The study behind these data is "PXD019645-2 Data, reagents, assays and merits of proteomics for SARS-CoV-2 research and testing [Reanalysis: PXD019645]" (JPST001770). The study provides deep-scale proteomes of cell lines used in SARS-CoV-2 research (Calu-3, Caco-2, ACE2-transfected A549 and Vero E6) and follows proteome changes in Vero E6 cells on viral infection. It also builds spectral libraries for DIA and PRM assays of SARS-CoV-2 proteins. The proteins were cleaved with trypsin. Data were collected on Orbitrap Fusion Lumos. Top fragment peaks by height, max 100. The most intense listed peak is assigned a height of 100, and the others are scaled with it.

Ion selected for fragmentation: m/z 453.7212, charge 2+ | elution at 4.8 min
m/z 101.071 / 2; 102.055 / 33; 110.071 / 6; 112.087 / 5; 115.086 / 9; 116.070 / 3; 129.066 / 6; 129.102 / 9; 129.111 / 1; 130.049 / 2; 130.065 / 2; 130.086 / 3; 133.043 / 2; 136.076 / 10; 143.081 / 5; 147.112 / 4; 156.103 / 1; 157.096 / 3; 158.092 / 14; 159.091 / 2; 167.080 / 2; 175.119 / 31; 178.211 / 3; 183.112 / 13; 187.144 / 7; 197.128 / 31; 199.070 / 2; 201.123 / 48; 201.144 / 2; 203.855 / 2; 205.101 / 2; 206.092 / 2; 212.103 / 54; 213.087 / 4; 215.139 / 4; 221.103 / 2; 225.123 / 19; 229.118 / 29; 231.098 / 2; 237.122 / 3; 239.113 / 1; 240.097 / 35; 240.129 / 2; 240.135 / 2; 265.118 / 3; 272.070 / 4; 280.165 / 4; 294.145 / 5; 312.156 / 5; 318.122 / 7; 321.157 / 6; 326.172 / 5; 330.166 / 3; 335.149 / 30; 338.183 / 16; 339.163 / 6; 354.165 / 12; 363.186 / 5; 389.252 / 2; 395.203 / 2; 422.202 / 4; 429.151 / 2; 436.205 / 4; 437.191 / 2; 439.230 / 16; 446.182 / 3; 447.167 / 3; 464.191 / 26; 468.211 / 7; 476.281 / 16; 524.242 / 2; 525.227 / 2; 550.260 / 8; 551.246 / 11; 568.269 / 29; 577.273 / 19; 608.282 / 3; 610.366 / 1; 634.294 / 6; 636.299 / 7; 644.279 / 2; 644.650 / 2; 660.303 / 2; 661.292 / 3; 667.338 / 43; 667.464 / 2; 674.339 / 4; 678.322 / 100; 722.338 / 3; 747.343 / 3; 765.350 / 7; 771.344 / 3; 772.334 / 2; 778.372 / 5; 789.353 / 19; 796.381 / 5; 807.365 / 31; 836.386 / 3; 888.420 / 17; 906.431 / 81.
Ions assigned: y1 +R = 175.12, y2 +C[+57.0215] = 335.15, y3 +E = 464.19, y4 +L = 577.27, y5 +T = 678.32, y6 +E = 807.37, b2 +VE = 229.12, b3 +T = 330.17, y1-NH3 = 158.09, y2-NH3 = 318.12, y3-H2O = 446.18, y3-NH3 = 447.17, y5-NH3 = 661.29, y6-H2O = 789.35, b3-H2O = 312.16, a2 = 201.12, precursor = 906.43, immonium E = 102.06, immonium R-NH3 = 112.09, immonium C(cam) = 133.04
Putative IDs:
1. VETLEC[+57.0215]R, 99%
Chemical formula: C36H63N11O14S | Calculated mass: 905.4277 Da | Bonds covered: 6 of 6 | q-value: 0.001 | Neutral mass: 905.428 Da | Order not shown by the fragments: none